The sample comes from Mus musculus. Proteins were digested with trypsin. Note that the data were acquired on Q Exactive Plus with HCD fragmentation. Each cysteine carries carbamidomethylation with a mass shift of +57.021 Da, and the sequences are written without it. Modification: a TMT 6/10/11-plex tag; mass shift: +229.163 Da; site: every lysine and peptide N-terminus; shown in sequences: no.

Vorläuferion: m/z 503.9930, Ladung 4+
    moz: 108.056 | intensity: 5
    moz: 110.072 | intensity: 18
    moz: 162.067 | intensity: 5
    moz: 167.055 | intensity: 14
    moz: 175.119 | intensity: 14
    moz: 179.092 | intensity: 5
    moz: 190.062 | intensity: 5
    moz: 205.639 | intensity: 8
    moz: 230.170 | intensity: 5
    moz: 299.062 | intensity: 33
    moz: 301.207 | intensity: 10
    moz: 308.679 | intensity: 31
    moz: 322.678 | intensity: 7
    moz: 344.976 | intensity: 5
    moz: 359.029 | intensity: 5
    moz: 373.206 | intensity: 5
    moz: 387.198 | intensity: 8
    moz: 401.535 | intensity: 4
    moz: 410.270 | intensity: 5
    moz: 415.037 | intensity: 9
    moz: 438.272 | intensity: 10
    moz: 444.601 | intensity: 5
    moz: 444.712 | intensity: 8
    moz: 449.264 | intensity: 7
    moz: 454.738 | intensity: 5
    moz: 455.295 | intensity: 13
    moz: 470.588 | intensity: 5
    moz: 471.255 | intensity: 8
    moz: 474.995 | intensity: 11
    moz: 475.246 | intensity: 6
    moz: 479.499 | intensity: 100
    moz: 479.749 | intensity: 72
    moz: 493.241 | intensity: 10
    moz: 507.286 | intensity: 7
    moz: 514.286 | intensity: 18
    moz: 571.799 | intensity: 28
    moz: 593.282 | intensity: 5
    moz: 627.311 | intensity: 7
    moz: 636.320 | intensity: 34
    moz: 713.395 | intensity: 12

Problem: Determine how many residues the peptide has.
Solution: It contains 16 residues.

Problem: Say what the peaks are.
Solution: {"H immonium": 110.072, "y1": 175.119, "whole tag": 230.170, "b1": 301.207, "b4-H3PO4^2": 322.678, "b5-H3PO4^2": 387.198, "a2": 410.270, "b6-H3PO4^2": 444.712, "precursor-H3PO4^4": 479.499, "precursor-H3PO4^4 isotope": 479.749, "b3-H3PO4": 507.286, "y10^2": 514.286, "y11^2": 571.799, "y12-H2O^2": 627.311, "y12^2": 636.320, "y7": 713.395}

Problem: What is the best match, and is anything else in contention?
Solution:
  AHS(ph)HEDASRPAATPTR 0.99